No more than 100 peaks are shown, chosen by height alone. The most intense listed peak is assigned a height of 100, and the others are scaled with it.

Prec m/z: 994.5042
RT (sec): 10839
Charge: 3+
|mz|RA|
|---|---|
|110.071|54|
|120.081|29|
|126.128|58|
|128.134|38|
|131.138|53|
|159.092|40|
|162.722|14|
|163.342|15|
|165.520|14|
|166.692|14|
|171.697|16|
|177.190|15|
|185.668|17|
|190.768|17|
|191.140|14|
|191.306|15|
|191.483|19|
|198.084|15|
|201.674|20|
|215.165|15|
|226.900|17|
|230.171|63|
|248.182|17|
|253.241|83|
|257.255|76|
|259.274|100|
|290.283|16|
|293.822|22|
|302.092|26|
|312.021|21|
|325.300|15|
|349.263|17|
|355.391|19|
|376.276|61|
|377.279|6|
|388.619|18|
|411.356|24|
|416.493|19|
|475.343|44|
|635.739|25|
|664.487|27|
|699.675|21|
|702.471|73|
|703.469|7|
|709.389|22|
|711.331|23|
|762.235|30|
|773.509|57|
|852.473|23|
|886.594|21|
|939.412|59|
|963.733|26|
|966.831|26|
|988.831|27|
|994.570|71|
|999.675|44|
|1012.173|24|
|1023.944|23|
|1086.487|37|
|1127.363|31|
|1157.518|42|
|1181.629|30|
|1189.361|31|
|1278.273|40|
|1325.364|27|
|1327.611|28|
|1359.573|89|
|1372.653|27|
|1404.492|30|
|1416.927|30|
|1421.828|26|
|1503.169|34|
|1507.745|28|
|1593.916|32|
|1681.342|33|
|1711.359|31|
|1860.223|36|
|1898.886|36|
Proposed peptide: [TMT6plex]-YGTC[Carbamidomethyl]NNFASDWQDGHLLANLVK[TMT6plex] [confident, 99%]
Modifications: a TMT 6/10/11-plex tag on the N-terminus, carbamidomethylation on C4 and a TMT 6/10/11-plex tag on K22 | Elemental formula: C127[13C]8H203N33[15N]2O39S | Monoisotopic mass: 2980.4907 Da | Precursor error: +0.0 ppm | Explained intensity: 37% | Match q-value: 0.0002 | Observed mass: 2980.491 Da | Order taken from the database: Y1-C4, S9-D10, W11-H15, N19-L20
Explained peaks: 110.071: imm. H, 120.081: imm. F, 126.128: reporter, 128.134: reporter, 131.138: reporter, 159.092: imm. W, 230.171: tag ion, 376.276: y1, 377.279: y1 iso1, 475.343: y2, 702.471: y4, 703.469: y4 iso1, 711.331: b4, 773.509: y5, 886.594: y6, 939.412: b6, 988.831: prec-NH3^3, 999.675: y7, 1086.487: b7, 1157.518: b8, 1359.573: b10

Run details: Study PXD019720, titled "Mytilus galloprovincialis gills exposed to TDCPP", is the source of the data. Sample: Mytilus galloprovincialis. Experimental condition: run type: fraction series; material: gills; mixed conditions: control, solvent control (acetone) and TDCPP 10 µg/L at 7 and 28 days; extract: high pH reversed-phase peptide fraction; fraction: fraction 7. Enzyme: trypsin. The instrument in this experiment was LTQ Orbitrap Elite.